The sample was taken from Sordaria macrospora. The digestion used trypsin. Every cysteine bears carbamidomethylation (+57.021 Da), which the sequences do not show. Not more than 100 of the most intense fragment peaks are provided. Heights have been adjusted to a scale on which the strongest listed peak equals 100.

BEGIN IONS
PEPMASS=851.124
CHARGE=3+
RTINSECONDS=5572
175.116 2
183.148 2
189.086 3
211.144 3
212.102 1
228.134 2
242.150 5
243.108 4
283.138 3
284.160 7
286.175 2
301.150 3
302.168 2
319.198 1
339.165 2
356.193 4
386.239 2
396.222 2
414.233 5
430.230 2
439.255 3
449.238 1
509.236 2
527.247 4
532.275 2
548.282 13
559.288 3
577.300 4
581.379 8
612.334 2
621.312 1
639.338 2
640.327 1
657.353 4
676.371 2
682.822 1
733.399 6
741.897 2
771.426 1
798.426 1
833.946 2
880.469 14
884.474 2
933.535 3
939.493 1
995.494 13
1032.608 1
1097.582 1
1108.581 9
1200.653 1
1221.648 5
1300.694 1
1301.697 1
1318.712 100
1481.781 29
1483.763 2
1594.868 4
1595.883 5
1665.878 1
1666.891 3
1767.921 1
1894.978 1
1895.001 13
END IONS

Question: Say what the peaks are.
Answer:
y1 +R	175.116
y4 +PFE	548.282
y5 +K	676.371
y6 +G	733.399
y7 +F	880.469
y8 +D	995.494
y9 +I	1108.581
y10 +L	1221.648
y11 +P	1318.712
y12 +Y	1481.781
y13 +L	1594.868
y14 +A	1665.878
y17 +GAT	1895.001
b2 +TS	189.086
b3 +I	302.168
b4 +Q	430.230
b6 +NL	657.353
y11-H2O	1300.694
y11-NH3	1301.697
b3-H2O	284.160
b5-NH3	527.247
b6-H2O	639.338
b6-NH3	640.327
b10-H2O	939.493
int PL-CO	183.148
int PL	211.144
int NL	228.134
int IQ	242.150
int QN	243.108
int TAL	286.175
int GATA	301.150
int IQN	356.193
int PLID	439.255
int TALY	449.238
y13 iso1	1595.883

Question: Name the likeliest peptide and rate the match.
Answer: TSIQNLGATALYPLIDFGKPFER - very high